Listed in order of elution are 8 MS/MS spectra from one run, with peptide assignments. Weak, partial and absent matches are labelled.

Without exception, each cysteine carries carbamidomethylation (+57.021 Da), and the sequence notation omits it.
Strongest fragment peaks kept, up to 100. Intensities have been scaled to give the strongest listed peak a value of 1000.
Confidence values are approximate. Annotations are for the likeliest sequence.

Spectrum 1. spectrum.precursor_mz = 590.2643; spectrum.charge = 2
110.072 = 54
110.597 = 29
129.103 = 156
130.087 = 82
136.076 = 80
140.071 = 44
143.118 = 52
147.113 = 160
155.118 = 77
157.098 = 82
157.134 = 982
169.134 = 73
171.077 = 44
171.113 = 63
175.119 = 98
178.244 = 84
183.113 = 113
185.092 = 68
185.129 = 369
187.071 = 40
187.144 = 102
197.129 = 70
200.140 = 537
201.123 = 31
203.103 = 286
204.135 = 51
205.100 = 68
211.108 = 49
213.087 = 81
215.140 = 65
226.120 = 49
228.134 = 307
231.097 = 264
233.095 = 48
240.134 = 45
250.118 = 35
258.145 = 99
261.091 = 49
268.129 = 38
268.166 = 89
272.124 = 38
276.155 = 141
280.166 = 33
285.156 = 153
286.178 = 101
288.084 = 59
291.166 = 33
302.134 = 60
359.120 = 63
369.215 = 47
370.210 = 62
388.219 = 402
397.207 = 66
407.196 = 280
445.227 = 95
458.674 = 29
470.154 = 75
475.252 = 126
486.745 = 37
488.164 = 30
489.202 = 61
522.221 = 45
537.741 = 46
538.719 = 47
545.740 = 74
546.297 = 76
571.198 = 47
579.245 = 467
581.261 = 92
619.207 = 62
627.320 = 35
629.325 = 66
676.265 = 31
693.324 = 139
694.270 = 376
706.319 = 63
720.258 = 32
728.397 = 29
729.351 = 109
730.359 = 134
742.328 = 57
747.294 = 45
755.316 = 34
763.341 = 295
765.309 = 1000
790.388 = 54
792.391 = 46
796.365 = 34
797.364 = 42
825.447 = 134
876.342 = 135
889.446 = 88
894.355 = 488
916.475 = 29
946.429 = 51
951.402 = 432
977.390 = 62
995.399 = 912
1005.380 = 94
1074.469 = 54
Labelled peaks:
m/z 200.140: a2
m/z 951.402: y10
m/z 388.219: y4
m/z 228.134: b2
m/z 763.341: y8
m/z 147.113: y1
m/z 129.103: y1-H2O
m/z 285.156: b3
m/z 475.252: y5
m/z 581.261: prec-NH3++
m/z 130.087: y1-NH3
m/z 706.319: y7
m/z 370.210: y4-H2O
m/z 204.135: y2
m/z 211.108: b2-NH3
m/z 272.124: int. SPS
m/z 268.129: b3-NH3
m/z 291.166: y3
Plausible peptides:
1. NLGMGCASPSGK picked at isotope +1: 90%
Bond coverage: 9 of 11
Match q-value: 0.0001

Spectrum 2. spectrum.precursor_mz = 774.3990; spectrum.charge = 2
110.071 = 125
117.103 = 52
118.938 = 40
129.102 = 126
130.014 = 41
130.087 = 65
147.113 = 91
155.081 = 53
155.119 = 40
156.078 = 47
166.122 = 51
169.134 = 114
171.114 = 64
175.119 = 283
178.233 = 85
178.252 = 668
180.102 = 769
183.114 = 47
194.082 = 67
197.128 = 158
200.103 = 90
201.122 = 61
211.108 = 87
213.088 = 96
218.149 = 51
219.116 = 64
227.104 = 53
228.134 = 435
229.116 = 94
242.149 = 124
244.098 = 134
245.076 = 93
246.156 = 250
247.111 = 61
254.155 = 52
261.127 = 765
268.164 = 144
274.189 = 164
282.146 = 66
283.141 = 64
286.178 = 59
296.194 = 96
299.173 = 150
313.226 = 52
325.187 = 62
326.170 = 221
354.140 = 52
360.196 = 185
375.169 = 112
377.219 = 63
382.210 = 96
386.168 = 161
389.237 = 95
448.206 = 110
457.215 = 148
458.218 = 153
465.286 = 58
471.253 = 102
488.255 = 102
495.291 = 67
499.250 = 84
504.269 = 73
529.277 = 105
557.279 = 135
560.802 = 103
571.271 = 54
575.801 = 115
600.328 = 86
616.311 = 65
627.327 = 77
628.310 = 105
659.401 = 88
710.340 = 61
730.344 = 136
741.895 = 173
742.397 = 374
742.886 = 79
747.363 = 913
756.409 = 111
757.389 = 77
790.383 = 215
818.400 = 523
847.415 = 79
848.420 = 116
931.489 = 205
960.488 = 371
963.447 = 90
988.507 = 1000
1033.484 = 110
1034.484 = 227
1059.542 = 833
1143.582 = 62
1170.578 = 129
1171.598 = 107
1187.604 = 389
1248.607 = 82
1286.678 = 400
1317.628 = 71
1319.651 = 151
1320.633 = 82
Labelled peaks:
m/z 988.507: y10
m/z 747.363: y7
m/z 1059.542: y11
m/z 261.127: b2
m/z 818.400: y8
m/z 1286.678: y13
m/z 1187.604: y12
m/z 742.397: prec-CH4SO++ isotope
m/z 175.119: y1
m/z 246.156: y2
m/z 931.489: y9
m/z 360.196: b3
m/z 741.895: prec-CH4SO++
m/z 197.128: b2-CH4SO
m/z 299.173: int. VQA
m/z 730.344: y7-NH3
m/z 1170.578: y12-NH3
m/z 242.149: int. AGL
m/z 375.169: int. M(+15.99)VQ
m/z 488.255: b4
m/z 296.194: b3-CH4SO
m/z 495.291: b5-CH4SO
m/z 616.311: b6
Plausible peptides:
1. LM(+15.99)VQAGLAPSTSEAR picked at isotope +1: 99%
Bond coverage: 9 of 14
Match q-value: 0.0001

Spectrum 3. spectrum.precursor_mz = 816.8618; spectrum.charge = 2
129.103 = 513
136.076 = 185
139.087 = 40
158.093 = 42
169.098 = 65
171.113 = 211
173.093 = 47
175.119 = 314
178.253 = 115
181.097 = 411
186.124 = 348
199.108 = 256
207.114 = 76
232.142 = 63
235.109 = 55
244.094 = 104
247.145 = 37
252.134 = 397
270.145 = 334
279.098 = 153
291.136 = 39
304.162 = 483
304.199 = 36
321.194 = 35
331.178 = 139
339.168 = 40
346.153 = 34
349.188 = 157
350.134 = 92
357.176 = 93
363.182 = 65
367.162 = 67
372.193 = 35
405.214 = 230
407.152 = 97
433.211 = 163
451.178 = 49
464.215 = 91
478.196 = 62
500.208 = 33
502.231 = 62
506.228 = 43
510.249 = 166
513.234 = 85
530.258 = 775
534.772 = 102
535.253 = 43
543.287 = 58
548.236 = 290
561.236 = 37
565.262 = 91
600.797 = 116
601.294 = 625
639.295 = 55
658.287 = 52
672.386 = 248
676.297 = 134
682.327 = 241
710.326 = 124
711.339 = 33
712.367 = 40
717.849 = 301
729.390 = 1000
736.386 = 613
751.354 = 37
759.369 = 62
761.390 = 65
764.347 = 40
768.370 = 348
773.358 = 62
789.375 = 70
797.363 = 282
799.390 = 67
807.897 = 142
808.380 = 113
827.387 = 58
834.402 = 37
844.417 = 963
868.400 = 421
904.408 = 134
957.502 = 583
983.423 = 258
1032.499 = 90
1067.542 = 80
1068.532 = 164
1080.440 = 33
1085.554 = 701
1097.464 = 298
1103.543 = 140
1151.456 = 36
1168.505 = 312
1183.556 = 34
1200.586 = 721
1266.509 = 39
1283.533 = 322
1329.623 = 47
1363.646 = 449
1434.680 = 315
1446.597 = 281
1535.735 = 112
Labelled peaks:
m/z 868.400: y8
m/z 186.124: b2
m/z 1283.533: y12
m/z 175.119: y1
m/z 1168.505: y11
m/z 1097.464: y10
m/z 797.363: y7
m/z 1446.597: y13
m/z 983.423: y9
m/z 136.076: Imm-Y
m/z 510.249: y4
m/z 349.188: b3
m/z 331.178: b3-H2O
m/z 710.326: y6
m/z 350.134: int. YDA
m/z 464.215: b4
m/z 363.182: y3
m/z 169.098: b2-NH3
m/z 232.142: y2
m/z 639.295: y5
m/z 535.253: b5
m/z 158.093: y1-NH3
m/z 1266.509: y12-NH3
m/z 321.194: a3
m/z 346.153: y3-NH3
m/z 1080.440: y10-NH3
Plausible peptides:
1. GKYDANDASAEFMGR picked at isotope +1: 99%
Bond coverage: 13 of 14
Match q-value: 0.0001

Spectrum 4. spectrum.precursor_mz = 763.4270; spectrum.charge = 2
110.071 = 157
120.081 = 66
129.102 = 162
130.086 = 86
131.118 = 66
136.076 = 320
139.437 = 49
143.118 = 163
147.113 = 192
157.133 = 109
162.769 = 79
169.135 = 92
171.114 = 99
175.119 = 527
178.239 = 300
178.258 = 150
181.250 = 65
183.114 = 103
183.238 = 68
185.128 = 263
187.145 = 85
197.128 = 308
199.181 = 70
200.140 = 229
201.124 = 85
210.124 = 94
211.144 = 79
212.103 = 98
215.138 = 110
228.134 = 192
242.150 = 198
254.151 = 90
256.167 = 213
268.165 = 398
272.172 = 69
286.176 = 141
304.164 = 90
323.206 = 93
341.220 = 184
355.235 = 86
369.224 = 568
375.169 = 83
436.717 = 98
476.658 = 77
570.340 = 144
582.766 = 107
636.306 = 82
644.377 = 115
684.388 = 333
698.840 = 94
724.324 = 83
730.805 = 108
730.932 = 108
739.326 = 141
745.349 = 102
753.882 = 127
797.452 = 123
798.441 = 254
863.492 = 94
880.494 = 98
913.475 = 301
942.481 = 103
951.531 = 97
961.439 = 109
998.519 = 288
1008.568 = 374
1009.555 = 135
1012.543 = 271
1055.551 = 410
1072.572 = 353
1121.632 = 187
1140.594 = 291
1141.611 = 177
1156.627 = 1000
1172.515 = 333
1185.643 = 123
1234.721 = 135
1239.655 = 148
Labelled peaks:
m/z 175.119: y1
m/z 268.165: b3-H2O
m/z 197.128: b2-H2O
m/z 913.475: y8
m/z 1140.594: y10
m/z 1012.543: y9
m/z 798.441: y7
m/z 1239.655: y11
m/z 286.176: b3
m/z 215.138: b2
m/z 304.164: y2
m/z 187.145: a2
Plausible peptides:
1. LTAVQVDNGPLLER picked at isotope +1: 99%
Bond coverage: 8 of 13
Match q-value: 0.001

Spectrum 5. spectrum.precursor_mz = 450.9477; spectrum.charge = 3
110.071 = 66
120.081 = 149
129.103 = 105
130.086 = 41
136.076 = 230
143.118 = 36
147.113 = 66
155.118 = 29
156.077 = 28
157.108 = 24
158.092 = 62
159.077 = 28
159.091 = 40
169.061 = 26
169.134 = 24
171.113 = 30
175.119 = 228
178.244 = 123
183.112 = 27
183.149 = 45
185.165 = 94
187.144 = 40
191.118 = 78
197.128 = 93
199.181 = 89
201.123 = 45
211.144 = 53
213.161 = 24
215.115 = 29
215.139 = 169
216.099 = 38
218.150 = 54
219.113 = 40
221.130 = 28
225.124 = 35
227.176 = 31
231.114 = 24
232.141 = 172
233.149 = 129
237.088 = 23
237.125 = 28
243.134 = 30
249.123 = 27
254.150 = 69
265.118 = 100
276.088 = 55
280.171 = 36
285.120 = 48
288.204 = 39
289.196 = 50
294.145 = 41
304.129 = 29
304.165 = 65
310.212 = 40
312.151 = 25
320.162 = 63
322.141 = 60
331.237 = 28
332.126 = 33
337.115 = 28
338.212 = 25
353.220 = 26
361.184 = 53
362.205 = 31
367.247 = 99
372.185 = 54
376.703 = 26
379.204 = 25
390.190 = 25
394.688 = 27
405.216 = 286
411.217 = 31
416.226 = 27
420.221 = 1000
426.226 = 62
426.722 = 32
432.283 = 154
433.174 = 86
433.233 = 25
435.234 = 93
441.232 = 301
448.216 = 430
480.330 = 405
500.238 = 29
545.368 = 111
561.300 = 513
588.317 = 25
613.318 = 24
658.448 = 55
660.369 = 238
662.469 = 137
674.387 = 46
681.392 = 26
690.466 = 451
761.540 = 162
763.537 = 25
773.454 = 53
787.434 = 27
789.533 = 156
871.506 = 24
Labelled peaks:
m/z 561.300: y5
m/z 690.466: b6
m/z 448.216: y4
m/z 480.330: b4
m/z 660.369: y6
m/z 175.119: y1
m/z 232.141: y2
m/z 761.540: a7
m/z 789.533: b7
m/z 662.469: a6
m/z 367.247: b3
m/z 158.092: y1-NH3
m/z 361.184: y3
m/z 773.454: y7
m/z 289.196: b5++
m/z 310.212: int. PLV
m/z 216.099: y4-NH3++
m/z 215.115: y2-NH3
m/z 157.108: y1-H2O
Plausible peptides:
1. RPLIPLVISEGR picked at isotope +1: 99%
Bond coverage: 9 of 11
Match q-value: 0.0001
Species: Moorella thermoacetica

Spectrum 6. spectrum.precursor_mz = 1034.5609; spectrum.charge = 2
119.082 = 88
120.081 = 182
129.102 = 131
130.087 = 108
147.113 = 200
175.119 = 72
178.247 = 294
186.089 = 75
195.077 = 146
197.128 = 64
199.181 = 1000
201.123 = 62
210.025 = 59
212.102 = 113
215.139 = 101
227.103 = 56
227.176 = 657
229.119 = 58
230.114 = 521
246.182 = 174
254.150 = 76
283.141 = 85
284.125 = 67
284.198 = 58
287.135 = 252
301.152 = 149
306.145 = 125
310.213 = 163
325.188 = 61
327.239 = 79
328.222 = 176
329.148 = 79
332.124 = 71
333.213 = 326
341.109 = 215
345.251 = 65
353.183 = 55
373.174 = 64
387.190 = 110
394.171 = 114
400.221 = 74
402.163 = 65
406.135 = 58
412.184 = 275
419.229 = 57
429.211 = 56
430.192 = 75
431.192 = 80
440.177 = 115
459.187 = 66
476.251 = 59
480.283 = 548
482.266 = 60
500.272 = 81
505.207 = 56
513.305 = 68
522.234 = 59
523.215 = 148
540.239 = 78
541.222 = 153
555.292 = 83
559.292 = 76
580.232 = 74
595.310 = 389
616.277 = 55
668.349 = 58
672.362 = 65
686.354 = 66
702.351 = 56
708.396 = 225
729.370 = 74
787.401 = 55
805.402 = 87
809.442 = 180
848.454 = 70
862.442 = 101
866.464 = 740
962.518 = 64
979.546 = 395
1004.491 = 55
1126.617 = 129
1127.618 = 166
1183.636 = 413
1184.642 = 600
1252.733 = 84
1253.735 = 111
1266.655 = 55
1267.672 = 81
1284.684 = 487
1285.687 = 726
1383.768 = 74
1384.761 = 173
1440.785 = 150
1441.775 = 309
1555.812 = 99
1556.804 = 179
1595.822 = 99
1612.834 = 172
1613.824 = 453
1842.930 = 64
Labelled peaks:
m/z 199.181: a2
m/z 866.464: y8
m/z 1285.687: y12 isotope
m/z 227.176: b2
m/z 1184.642: b12-H2O
m/z 480.283: y4
m/z 230.114: int. TQ
m/z 1284.684: y12
m/z 1183.636: y11
m/z 979.546: y9
m/z 595.310: y5
m/z 333.213: y3
m/z 287.135: int. TQG
m/z 708.396: y6
m/z 147.113: y1
m/z 120.081: Imm-F
m/z 809.442: y7
m/z 1556.804: y15 isotope
m/z 328.222: b3
m/z 246.182: y2
m/z 1612.834: y16
m/z 1127.618: y10 isotope
m/z 310.213: b3-H2O
m/z 1440.785: y14
m/z 129.102: y1-H2O
m/z 1126.617: y10
m/z 306.145: int. TGF
m/z 212.102: int. TQ-H2O
m/z 387.190: int. GTLD
m/z 130.087: y1-NH3
m/z 862.442: y17-NH3++
m/z 215.139: int. IT
m/z 1555.812: y15
m/z 1267.672: y12-NH3
m/z 329.148: int. GN(+0.98)GV
m/z 186.089: int. QG
m/z 1383.768: y13
m/z 400.221: int. ITQG
m/z 848.454: y8-H2O
m/z 513.305: b5
m/z 402.163: int. TQGN(+0.98)
m/z 197.128: int. IT-H2O
m/z 373.174: int. N(+0.98)GVT
m/z 962.518: y9-NH3
m/z 201.123: int. VT
m/z 229.119: int. LD
m/z 419.229: int. TGFL
Plausible peptides:
1. LITQGN(+0.98)GVTGFLGTLDFSVK: 85%
Bond coverage: 18 of 19

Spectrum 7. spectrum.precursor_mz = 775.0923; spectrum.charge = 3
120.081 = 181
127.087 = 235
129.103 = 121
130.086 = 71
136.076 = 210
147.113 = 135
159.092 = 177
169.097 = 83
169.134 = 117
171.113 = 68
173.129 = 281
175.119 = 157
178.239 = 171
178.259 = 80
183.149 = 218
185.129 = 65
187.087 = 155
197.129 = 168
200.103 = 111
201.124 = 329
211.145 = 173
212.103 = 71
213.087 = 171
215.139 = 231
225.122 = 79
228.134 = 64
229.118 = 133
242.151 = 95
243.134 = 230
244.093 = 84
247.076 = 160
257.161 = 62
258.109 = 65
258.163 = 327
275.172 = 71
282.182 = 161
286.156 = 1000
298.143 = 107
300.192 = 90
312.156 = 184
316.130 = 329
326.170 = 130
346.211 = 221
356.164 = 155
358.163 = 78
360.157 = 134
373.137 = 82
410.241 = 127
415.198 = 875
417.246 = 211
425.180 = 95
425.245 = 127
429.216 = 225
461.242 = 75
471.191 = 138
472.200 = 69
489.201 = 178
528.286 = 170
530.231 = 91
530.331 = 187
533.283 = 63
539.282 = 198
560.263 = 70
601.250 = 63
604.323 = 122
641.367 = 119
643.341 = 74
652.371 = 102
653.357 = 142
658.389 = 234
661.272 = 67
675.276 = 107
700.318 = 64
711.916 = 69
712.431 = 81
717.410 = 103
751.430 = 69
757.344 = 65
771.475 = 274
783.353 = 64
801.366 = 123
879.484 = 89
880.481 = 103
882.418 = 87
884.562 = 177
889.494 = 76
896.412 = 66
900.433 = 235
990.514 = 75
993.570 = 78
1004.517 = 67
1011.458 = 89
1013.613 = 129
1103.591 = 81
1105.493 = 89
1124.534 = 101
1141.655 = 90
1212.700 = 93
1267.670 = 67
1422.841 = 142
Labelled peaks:
m/z 201.124: b2
m/z 173.129: a2
m/z 771.475: y7
m/z 900.433: b8
m/z 658.389: y6
m/z 346.211: y3
m/z 417.246: y4
m/z 539.282: int. PLAQE
m/z 530.331: y5
m/z 884.562: y8
m/z 282.182: b3-H2O
m/z 1422.841: y13
m/z 147.113: y1
m/z 1013.613: y9
m/z 410.241: int. PLAQ
m/z 801.366: b7
m/z 129.103: y1-H2O
m/z 641.367: y6-NH3
m/z 652.371: int. PLAQEL
m/z 1212.700: y11
m/z 300.192: b3
m/z 1141.655: y10
m/z 882.418: b8-H2O
m/z 373.137: int. EDQ
m/z 358.163: int. VEE
m/z 130.086: y1-NH3
m/z 275.172: y2
m/z 711.916: y13++
m/z 783.353: b7-H2O
m/z 257.161: y2-H2O
Plausible peptides:
1. SLVEEDQVPLAQELIQLAAQK picked at isotope +1: 99%
Bond coverage: 15 of 20
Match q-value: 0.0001

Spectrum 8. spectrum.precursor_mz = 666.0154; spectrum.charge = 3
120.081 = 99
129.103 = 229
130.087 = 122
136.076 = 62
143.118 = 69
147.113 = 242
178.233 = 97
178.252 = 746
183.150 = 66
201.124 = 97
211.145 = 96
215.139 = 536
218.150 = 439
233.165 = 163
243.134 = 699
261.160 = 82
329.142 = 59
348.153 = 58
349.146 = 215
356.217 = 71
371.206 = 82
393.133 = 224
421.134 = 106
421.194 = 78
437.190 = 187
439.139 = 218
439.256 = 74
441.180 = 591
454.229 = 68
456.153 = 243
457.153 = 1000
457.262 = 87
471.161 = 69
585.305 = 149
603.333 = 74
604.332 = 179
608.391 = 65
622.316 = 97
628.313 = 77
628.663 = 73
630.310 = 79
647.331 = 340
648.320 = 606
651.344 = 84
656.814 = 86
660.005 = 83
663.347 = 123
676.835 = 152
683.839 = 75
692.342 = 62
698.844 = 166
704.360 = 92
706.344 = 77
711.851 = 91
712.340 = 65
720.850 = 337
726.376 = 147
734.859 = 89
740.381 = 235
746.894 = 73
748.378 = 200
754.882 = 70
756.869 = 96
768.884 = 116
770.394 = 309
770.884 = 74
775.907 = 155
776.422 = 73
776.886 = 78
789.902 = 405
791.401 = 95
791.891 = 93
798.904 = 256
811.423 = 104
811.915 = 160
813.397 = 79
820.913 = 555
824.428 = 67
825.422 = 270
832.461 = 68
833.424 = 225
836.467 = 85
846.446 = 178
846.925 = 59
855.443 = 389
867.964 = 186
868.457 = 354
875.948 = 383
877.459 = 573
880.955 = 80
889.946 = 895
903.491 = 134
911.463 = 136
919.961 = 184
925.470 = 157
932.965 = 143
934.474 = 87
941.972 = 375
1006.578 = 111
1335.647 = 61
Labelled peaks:
m/z 243.134: b2
m/z 877.459: y19++
m/z 820.913: y18++
m/z 215.139: a2
m/z 218.150: y2
m/z 941.972: y20++
m/z 868.457: y19-H2O++
m/z 720.850: y16++
m/z 770.394: y17++
m/z 147.113: y1
m/z 129.103: y1-H2O
m/z 811.915: y18-H2O++
m/z 585.305: y19+++
m/z 932.965: y20-H2O++
m/z 911.463: y9
m/z 130.087: y1-NH3
m/z 201.124: y2-NH3
m/z 711.851: y16-H2O++
m/z 457.262: b4
m/z 660.005: prec-H2O+++
m/z 683.839: y15-NH3++
m/z 439.256: b4-H2O
m/z 356.217: b3
m/z 712.340: y16-NH3++
m/z 692.342: y15++
Plausible peptides:
1. IELTVGGSAGVTGTVVVAEAK and a calcium ion in place of two protons (+37.947 Da), position not fixed by the fragments: 40%

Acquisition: Source organism: Moorella thermoacetica ATCC 39073. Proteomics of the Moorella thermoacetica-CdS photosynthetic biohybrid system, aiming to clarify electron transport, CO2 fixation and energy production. Conditions of this sample: strain: ATCC 39073. Cleavage enzyme: trypsin. For these measurements the instrument was Orbitrap Fusion Lumos and fragmentation was done by HCD.